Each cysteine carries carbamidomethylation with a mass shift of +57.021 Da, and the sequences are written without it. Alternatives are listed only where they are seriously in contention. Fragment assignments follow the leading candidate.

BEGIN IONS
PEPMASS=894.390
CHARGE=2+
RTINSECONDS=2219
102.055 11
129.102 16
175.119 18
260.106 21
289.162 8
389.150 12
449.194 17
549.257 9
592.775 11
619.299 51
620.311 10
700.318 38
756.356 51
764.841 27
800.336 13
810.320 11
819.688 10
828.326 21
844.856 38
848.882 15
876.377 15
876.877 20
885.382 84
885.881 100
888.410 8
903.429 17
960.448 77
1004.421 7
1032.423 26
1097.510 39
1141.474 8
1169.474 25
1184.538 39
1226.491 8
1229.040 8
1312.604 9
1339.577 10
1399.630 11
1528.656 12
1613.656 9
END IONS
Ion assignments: y1 +R (175.119), y2 +N (289.162), y3 +C (449.194), y5 +GL (619.299), y6 +H (756.356), y7 +F (903.429), y8 +G (960.448), y9 +H (1097.510), y9++ (549.257), y10 +S (1184.538), y10++ (592.775), y11 +Q (1312.604), y12 +S (1399.630), y12++ (700.318), y13 +E (1528.656), y13++ (764.841), y14++ +C (844.856), b2 +VC (260.106), b3 +E (389.150), b7 (828.326), b9 +GF (1032.423), b10 +H (1169.474), b11 +G (1226.491), b12 +L (1339.577), b14 +CN (1613.656), b7-H2O (810.320), a7 (800.336), a9 (1004.421), precursor-H2O++ (885.382), precursor-NH3++ (885.881), immonium E (102.055)
Best candidate: VCESQSHGFHGLCNR [99%]
Elemental formula: C72H110N26O24S2
Calculated mass: 1786.7628 Da
Matched intensity: 88%
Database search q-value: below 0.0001
Neutral mass: 1786.765 Da
Order taken from the database: none

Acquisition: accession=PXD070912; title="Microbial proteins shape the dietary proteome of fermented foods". Sample details: material: tempeh; extract: SDS lysate, S-Trap tryptic peptides. The protein sample was treated with trypsin for digestion. Fragmentation was carried out by HCD, with Orbitrap Exploris 480 as the instrument.